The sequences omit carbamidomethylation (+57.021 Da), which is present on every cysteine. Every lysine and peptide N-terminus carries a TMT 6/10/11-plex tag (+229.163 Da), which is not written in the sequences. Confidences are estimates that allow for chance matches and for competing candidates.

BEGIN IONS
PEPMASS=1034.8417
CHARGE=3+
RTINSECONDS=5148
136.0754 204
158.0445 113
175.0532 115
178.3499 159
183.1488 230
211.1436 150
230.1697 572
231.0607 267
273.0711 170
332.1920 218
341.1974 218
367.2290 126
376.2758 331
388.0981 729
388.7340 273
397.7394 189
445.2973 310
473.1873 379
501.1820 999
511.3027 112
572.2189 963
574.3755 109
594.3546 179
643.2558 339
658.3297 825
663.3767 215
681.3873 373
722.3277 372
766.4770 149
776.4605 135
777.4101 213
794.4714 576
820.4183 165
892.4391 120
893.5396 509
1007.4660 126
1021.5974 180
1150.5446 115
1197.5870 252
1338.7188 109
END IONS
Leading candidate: HGGLSLVQTTDFFYPLVEDPYMMGR (60%) / HGGLSLVQTTDYIYPIVDDPYM[Oxidation]M[Oxidation]GR (25%)
Another sequence also explains some of the peaks.
Peak assignments, taking the likeliest candidate: 136.0754 = Imm-Y; 230.1697 = tag ion; 332.1920 = b5-18(2+); 341.1974 = b5(2+); 367.2290 = b1; 388.7340 = b6-18(2+); 397.7394 = b6(2+); 511.3027 = b8(2+); 594.3546 = b4; 663.3767 = b5-18; 681.3873 = b5; 766.4770 = a6; 776.4605 = b6-18; 794.4714 = b6; 893.5396 = b7; 1021.5974 = b8; 1338.7188 = b11

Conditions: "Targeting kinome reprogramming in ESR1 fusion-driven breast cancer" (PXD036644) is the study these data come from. Species listed for the study: Homo sapiens and Mus musculus. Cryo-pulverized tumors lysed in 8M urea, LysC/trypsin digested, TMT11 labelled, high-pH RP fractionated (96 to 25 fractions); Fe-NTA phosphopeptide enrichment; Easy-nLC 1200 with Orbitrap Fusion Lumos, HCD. Sample conditions: material: patient-derived xenograft tumor; clinical group: ER-positive breast cancer; fraction: 05. The digestion used trypsin. The peptide ions were fragmented by HCD.